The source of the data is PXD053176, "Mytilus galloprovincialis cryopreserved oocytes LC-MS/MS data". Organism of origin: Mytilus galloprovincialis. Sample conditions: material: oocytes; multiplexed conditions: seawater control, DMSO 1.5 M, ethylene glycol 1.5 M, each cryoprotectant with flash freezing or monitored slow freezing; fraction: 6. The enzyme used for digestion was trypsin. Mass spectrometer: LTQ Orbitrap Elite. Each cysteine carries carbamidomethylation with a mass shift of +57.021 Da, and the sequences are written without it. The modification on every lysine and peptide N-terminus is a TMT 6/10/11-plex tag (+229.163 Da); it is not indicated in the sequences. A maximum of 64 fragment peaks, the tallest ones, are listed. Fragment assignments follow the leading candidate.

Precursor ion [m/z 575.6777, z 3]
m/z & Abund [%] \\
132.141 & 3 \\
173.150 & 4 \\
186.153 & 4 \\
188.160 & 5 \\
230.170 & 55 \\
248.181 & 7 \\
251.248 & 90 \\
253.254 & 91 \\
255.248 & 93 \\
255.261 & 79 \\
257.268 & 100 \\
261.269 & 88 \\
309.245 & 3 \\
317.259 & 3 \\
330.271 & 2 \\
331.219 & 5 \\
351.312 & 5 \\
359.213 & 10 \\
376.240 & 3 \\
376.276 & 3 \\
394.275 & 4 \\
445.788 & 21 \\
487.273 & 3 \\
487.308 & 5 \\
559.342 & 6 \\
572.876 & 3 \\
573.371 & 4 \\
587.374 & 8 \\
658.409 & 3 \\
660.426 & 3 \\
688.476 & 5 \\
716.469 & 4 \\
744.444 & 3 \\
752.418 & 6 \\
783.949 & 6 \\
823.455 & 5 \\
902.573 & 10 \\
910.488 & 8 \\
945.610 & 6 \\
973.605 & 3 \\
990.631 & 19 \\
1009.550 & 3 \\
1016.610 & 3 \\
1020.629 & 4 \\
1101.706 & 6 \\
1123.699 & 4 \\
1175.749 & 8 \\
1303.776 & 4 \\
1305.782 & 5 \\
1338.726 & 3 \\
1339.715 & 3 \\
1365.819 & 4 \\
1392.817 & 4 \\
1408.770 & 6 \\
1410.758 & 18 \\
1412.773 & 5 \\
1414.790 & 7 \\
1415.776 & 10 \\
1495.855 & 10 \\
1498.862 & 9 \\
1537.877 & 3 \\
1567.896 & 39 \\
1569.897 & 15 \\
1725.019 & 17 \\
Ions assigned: 230.17 (whole tag), 331.22 (a1+), 359.21 (b1+), 487.31 (b5++), 688.48 (a2+), 716.47 (b2+), 752.42 (y5+), 823.46 (y6+), 902.57 (b4+), 910.49 (y7+), 945.61 (a5+), 973.61 (b5+), 1009.55 (y8+), 1725.02 (p+)
Hits:
* EKVSAKMSSA	90%
Monoisotopic mass: 1724.0111 Da | Bond coverage: 5 of 9 | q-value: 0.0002